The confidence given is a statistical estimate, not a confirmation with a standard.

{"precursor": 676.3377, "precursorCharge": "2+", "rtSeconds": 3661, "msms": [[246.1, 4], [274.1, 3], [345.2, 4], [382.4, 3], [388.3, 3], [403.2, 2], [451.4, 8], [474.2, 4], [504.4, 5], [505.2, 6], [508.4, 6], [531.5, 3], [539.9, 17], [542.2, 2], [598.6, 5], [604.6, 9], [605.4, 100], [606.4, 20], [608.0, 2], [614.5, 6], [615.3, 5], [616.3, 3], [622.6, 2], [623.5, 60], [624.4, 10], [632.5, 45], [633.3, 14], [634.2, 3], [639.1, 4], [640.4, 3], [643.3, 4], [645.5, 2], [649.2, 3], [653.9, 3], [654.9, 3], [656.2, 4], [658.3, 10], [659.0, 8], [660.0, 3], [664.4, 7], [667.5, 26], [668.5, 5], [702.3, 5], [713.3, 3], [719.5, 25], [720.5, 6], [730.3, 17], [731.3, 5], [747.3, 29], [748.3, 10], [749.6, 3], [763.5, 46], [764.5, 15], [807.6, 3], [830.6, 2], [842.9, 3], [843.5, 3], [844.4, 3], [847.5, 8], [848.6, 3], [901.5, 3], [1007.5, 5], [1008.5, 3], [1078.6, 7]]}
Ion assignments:
* 451.4 = y1+ +K(tmtpro)
* 508.4 = y2+ +G
* 605.4 = y3+ +P
* 719.5 = y4+ +N
* 847.5 = y5+ +Q
* 1007.5 = y6+ +C(cam)
* 1078.6 = y7+ +A
* 539.9 = y7++
* 274.1 = b2+ +C(cam)I
* 345.2 = b3+ +A
* 505.2 = b4+ +C(cam)
* 633.3 = b5+ +Q
* 747.3 = b6+ +N
* 844.4 = b7+ +P
* 901.5 = b8+ +G
* 830.6 = y5-NH3+
* 730.3 = b6-NH3+
* 246.1 = a2+
* 667.5 = precursor-H2O++
* 606.4 = y3+ iso1
* 634.2 = b5+ iso1
* 720.5 = y4+ iso1
* 731.3 = b6-NH3+ iso1
* 748.3 = b6+ iso1
* 848.6 = y5+ iso1
* 1008.5 = y6+ iso1
Putative IDs: {"C(cam)IAC(cam)QNPGK(tmtpro)": 0.99}
PTMs: carbamidomethylation on C1, carbamidomethylation on C4 and a TMTpro tag on K9
Calculated mass: 1350.6709 Da
Precursor error: -7.4 ppm
Explained intensity: 52%
Observed mass: 1350.661 Da
Order taken from the database: C1-I2

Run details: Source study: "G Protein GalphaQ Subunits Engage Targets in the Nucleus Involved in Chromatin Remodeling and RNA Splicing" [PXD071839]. The sample was prepared from Homo sapiens. Conditions of this sample: strain: HEK293A; material: cells; extract: streptavidin pulldown of biotinylated proteins; multiplexed conditions: Galphaq(Q209L)-TurboID, Galphaq(wild type)-TurboID, TurboID-CaaX control. Proteolysis was carried out with trypsin. Spectra from Orbitrap Fusion, fragmentation method CID. Fragment masses are of low resolution, good to about 0.5 m/z.